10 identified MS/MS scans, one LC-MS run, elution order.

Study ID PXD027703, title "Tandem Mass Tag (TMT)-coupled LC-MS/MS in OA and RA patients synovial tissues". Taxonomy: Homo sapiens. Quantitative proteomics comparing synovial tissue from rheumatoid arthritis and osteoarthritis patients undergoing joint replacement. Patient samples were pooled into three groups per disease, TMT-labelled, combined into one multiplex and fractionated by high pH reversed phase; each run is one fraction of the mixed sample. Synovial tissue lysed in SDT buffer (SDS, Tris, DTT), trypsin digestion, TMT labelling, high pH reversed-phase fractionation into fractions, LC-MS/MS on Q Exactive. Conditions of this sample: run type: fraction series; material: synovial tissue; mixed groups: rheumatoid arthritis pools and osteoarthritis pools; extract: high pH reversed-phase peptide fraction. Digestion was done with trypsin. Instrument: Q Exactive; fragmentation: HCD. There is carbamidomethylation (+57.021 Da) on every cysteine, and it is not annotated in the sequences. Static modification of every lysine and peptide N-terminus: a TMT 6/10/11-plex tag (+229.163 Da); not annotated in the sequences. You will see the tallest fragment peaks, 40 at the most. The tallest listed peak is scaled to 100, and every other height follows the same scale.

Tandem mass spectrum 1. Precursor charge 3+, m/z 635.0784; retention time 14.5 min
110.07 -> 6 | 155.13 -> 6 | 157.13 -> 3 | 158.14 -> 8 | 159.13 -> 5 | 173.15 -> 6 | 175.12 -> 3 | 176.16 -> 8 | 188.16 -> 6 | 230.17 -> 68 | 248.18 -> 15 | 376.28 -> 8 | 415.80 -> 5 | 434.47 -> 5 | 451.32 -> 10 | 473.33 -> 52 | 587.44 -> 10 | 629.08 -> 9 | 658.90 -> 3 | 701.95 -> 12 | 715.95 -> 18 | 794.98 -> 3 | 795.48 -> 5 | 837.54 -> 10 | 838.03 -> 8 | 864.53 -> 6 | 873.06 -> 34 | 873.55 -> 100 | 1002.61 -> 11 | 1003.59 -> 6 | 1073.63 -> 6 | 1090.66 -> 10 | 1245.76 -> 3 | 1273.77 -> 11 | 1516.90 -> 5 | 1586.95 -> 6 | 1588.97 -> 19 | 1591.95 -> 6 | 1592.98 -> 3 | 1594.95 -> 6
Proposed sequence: KAASGEAKPK [0.99]
Mods: only the fixed ones
Matched intensity: 58%
Bond coverage: 7 of 9
Neutral mass: 1902.213 Da
Ion assignments:
230.17,intact tag
376.28,y(1)
415.80,y(3)++
451.32,y(4)++
473.33,y(2)
587.44,b(1)
629.08,precursor-H2O+++
658.90,y(9)++
715.95,b(8)++
873.55,b(5)
1002.61,b(6)
1073.63,b(7)
1245.76,y(8)

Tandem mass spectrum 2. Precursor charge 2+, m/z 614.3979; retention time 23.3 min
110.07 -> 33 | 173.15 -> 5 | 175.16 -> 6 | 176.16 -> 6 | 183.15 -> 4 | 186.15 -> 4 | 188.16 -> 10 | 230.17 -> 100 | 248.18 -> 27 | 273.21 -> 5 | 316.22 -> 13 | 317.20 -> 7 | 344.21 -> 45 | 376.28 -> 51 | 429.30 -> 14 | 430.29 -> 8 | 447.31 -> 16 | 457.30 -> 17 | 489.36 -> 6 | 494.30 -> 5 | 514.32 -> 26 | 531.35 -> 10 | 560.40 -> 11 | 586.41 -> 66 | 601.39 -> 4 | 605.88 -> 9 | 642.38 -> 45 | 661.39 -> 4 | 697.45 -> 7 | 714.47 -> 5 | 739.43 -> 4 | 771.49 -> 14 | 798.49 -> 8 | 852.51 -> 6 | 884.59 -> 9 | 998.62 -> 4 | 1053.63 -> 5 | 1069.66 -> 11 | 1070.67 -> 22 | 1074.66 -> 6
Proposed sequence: NLGQPIK [0.99]
Mods: only the fixed ones
Matched intensity: 66%
Bond coverage: 6 of 6
Neutral mass: 1226.781 Da
Ion assignments:
230.17,intact tag
316.22,a(1)
344.21,b(1)
376.28,y(1)
429.30,a(2)
457.30,b(2)
489.36,y(2)
514.32,b(3)
586.41,y(3)
605.88,precursor-NH3++
642.38,b(4)
697.45,y(4)-NH3
714.47,y(4)
739.43,b(5)
771.49,y(5)
852.51,b(6)
884.59,y(6)

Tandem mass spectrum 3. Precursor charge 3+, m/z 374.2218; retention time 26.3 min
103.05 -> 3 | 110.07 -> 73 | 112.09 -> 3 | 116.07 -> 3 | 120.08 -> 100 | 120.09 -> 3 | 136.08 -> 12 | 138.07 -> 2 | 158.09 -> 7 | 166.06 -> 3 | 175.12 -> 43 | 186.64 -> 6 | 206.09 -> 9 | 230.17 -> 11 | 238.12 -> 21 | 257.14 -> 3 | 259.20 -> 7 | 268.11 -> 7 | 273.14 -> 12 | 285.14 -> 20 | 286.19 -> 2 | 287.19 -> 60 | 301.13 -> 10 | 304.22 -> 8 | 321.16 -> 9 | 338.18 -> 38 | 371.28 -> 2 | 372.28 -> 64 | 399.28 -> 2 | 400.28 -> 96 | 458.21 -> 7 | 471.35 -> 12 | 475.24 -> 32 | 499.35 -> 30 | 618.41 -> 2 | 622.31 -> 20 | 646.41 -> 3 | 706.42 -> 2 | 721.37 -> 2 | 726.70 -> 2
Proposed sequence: GIVFHYR [0.99]
Mods: only the fixed ones
Matched intensity: 92%
Bond coverage: 6 of 6
Neutral mass: 1119.644 Da
Ion assignments:
110.07,immonium H
112.09,immonium R-NH3
120.08,immonium F
136.08,immonium Y
158.09,y(1)-NH3
175.12,y(1)
230.17,intact tag
238.12,y(3)++
257.14,internal FH-CO
259.20,a(1)
273.14,internal HY-CO
285.14,internal FH
287.19,b(1)
301.13,internal HY
321.16,y(2)-NH3
338.18,y(2)
372.28,a(2)
400.28,b(2)
458.21,y(3)-NH3
471.35,a(3)
475.24,y(3)
499.35,b(3)
622.31,y(4)

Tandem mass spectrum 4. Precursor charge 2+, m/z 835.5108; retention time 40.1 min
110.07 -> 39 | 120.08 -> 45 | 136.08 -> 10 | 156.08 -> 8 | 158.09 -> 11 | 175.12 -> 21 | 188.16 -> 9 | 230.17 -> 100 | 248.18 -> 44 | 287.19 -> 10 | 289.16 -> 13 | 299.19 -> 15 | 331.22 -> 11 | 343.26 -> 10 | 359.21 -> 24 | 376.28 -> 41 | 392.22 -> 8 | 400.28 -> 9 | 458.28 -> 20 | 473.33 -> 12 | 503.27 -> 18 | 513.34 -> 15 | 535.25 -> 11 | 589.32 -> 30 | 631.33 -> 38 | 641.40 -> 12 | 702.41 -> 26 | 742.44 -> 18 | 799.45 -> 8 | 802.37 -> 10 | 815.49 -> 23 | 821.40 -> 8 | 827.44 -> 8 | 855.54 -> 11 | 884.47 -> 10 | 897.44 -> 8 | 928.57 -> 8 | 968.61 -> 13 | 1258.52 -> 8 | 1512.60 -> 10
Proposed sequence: EVMILITGAHK [0.99]
Mods: only the fixed ones
Matched intensity: 52%
Bond coverage: 9 of 10
Neutral mass: 1669.007 Da
Ion assignments:
110.07,immonium H
230.17,intact tag
331.22,a(1)
359.21,b(1)
376.28,y(1)
458.28,b(2)
513.34,y(2)
589.32,b(3)
641.40,y(4)
702.41,b(4)
742.44,y(5)
815.49,b(5)
855.54,y(6)
928.57,b(6)
968.61,y(7)

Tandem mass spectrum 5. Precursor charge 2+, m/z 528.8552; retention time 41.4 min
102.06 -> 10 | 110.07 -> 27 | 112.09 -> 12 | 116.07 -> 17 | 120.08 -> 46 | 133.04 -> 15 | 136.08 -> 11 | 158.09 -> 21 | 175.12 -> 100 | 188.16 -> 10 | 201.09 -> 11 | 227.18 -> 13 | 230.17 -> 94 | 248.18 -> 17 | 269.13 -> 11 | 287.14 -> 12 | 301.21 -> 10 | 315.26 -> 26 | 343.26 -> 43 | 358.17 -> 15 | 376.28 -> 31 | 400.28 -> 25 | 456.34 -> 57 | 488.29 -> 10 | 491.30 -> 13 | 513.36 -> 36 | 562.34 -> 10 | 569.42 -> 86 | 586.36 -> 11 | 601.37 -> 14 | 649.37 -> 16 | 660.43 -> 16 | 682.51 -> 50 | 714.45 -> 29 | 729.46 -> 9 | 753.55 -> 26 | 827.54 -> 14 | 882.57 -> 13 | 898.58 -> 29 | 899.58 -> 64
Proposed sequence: LLLLAER [0.99]
Mods: only the fixed ones
Matched intensity: 58%
Bond coverage: 6 of 6
Neutral mass: 1055.696 Da
Ion assignments:
102.06,immonium E
112.09,immonium R-NH3
158.09,y(1)-NH3
175.12,y(1)
201.09,internal AE
227.18,internal LL
230.17,intact tag
287.14,y(2)-NH3
315.26,a(1)
343.26,b(1)
358.17,y(3)-NH3
456.34,b(2)
488.29,y(4)
569.42,b(3)
601.37,y(5)
682.51,b(4)
714.45,y(6)
753.55,b(5)

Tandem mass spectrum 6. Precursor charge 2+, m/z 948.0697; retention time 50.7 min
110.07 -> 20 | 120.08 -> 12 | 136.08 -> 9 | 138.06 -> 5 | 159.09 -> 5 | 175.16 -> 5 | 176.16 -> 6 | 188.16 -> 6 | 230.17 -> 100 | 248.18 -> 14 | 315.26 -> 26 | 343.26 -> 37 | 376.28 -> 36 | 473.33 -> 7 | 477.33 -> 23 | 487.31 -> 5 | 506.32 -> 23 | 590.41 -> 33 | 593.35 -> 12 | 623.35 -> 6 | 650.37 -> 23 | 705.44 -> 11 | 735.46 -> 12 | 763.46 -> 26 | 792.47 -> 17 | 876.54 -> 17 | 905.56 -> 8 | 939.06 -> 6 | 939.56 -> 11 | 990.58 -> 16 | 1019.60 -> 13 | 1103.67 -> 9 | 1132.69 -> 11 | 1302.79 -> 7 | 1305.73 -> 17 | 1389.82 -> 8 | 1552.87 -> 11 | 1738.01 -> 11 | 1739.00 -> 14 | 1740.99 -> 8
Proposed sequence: IYSGILNLSDITK [0.99]
Mods: only the fixed ones
Matched intensity: 81%
Bond coverage: 12 of 12
Neutral mass: 1894.125 Da
Ion assignments:
136.08,immonium Y
230.17,intact tag
315.26,a(1)
343.26,b(1)
376.28,y(1)
477.33,y(2)
506.32,b(2)
590.41,y(3)
593.35,b(3)
650.37,b(4)
705.44,y(4)
735.46,a(5)
763.46,b(5)
792.47,y(5)
876.54,b(6)
905.56,y(6)
939.06,precursor-H2O++
939.56,precursor-NH3++
990.58,b(7)
1019.60,y(7)
1103.67,b(8)
1132.69,y(8)
1302.79,y(10)
1305.73,b(10)
1389.82,y(11)
1552.87,y(12)

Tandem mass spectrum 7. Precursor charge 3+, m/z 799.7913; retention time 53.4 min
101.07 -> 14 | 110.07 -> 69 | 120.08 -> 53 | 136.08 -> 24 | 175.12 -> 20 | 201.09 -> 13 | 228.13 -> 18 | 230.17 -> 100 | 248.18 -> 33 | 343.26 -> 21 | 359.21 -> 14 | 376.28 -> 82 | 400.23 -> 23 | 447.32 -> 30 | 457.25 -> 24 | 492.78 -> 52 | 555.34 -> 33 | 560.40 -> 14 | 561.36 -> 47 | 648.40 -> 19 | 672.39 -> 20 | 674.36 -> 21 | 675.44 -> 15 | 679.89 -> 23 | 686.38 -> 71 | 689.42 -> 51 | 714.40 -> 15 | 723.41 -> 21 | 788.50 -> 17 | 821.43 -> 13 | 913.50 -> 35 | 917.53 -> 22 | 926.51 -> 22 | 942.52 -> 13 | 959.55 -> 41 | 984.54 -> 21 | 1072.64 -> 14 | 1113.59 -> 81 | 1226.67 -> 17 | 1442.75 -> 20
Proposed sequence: LPDMLNAEIVLGNVQNAK [0.99]
Mods: only the fixed ones
Matched intensity: 57%
Bond coverage: 13 of 17
Neutral mass: 2396.352 Da
Ion assignments:
101.07,immonium Q
201.09,internal AE
228.13,internal LN
230.17,intact tag
343.26,b(1)
376.28,y(1)
447.32,y(2)
555.34,b(3)
561.36,y(3)
672.39,y(4)-NH3
686.38,b(4)
689.42,y(4)
913.50,b(6)
942.52,y(7)-NH3
959.55,y(7)
984.54,b(7)
1072.64,y(8)
1113.59,b(8)
1226.67,b(9)

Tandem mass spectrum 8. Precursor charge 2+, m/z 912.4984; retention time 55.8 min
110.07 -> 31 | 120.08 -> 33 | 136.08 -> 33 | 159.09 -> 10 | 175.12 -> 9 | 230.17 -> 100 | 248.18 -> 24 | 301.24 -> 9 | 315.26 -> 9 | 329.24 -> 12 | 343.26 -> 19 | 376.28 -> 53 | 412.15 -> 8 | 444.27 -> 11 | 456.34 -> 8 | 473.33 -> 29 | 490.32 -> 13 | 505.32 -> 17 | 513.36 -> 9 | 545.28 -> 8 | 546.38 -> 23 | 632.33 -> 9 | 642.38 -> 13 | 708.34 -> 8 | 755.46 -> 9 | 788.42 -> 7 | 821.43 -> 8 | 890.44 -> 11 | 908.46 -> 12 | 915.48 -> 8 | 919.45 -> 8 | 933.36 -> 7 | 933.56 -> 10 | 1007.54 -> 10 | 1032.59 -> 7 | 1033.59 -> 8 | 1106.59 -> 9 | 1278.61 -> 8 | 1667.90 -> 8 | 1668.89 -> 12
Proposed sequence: VDGMVGMLMDGLK [0.99]
Mods: only the fixed ones
Matched intensity: 38%
Bond coverage: 7 of 12
Neutral mass: 1822.982 Da
Ion assignments:
230.17,intact tag
301.24,a(1)
329.24,b(1)
376.28,y(1)
444.27,b(2)
546.38,y(3)
632.33,b(4)
788.42,b(6)
919.45,b(7)
1278.61,b(10)

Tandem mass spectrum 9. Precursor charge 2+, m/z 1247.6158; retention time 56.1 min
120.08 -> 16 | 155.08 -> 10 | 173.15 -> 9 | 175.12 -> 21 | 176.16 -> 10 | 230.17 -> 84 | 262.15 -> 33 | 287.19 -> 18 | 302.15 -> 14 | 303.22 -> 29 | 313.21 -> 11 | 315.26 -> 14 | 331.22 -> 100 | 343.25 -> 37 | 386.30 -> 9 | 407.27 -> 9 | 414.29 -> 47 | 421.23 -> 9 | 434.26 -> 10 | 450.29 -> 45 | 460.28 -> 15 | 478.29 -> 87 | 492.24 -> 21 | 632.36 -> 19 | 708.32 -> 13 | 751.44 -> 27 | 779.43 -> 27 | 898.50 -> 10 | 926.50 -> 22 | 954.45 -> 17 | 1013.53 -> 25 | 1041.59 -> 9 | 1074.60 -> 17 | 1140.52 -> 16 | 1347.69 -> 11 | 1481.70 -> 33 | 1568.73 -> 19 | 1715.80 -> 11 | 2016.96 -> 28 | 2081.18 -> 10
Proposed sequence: TFPGFFSPMLGEFVSETESR [0.99]
Mods: only the fixed ones
Matched intensity: 76%
Bond coverage: 12 of 19
Neutral mass: 2493.217 Da
Ion assignments:
120.08,immonium F
155.08,internal PG
175.12,y(1)
230.17,intact tag
262.15,y(2)
302.15,internal FPG
303.22,a(1)
331.22,b(1)
450.29,a(2)
460.28,b(2)-H2O
478.29,b(2)
492.24,y(4)
632.36,b(4)
708.32,y(6)
751.44,a(5)
779.43,b(5)
898.50,a(6)
926.50,b(6)
954.45,y(8)
1013.53,b(7)
1140.52,y(10)
1481.70,y(13)
1568.73,y(14)
1715.80,y(15)
2016.96,y(18)

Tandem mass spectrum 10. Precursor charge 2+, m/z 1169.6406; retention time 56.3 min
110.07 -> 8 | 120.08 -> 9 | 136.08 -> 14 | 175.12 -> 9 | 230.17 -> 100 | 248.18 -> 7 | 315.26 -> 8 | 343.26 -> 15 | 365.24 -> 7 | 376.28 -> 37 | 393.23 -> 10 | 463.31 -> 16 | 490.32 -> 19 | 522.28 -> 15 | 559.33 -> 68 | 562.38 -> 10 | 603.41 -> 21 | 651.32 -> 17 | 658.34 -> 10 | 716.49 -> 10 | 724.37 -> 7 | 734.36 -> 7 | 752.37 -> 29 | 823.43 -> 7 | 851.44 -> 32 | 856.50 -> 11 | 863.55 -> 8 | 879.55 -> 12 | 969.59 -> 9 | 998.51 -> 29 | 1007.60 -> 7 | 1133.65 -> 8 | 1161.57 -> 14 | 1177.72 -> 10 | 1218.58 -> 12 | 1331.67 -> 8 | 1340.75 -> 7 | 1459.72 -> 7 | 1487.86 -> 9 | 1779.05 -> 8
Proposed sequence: YEETVFYGLQYILNK [0.99]
Mods: only the fixed ones
Matched intensity: 68%
Bond coverage: 14 of 14
Neutral mass: 2337.267 Da
Ion assignments:
120.08,immonium F
136.08,immonium Y
230.17,intact tag
365.24,a(1)
376.28,y(1)
393.23,b(1)
490.32,y(2)
522.28,b(2)
603.41,y(3)
651.32,b(3)
716.49,y(4)
724.37,a(4)
734.36,b(4)-H2O
752.37,b(4)
851.44,b(5)
879.55,y(5)
998.51,b(6)
1007.60,y(6)
1161.57,b(7)
1177.72,y(8)
1218.58,b(8)
1331.67,b(9)
1459.72,b(10)
1487.86,y(10)